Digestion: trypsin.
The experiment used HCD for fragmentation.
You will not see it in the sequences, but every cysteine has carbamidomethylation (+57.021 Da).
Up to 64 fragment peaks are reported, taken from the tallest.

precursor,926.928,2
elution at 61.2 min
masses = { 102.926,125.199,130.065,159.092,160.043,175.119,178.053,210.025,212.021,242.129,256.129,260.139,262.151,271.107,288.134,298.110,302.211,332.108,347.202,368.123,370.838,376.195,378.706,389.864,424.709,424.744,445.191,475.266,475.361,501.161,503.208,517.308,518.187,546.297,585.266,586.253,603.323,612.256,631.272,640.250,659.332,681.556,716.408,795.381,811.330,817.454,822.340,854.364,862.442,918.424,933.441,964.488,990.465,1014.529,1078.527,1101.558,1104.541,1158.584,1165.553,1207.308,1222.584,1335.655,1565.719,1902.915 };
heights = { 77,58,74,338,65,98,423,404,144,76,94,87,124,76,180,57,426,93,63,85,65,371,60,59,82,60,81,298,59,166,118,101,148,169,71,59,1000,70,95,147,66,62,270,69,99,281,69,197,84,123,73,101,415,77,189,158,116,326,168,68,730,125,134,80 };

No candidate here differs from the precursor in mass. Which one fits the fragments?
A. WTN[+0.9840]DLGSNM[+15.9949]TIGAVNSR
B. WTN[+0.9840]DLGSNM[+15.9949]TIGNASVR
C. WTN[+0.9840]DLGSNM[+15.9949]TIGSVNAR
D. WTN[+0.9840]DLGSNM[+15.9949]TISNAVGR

Candidate A, WTN[+0.9840]DLGSNM[+15.9949]TIGAVNSR. The matched b and y ions number 17 for A, 14 for B, 14 for C and 13 for D.

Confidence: 0.95
Interpreted peaks: 603.323 (y6); 1222.584 (y12); 376.195 (y3); 159.092 (imm W); 1158.584 (y12-CH4SO); 475.266 (y4); 817.454 (y8); 716.408 (y7); 1078.527 (y10); 288.134 (b2); 546.297 (y5); 1165.553 (y11); 501.161 (b4-NH3); 1101.558 (y11-CH4SO); 518.187 (b4); 1565.719 (y15); 1335.655 (y13); 262.151 (y2); 918.424 (p-NH3++); 964.488 (y9); 175.119 (y1); 631.272 (b5); 332.108 (internal-TN[+0.9840]D); 260.139 (a2); 445.191 (internal-TN[+0.9840]DL); 1014.529 (y10-CH4SO); 659.332 (y13-H2O++)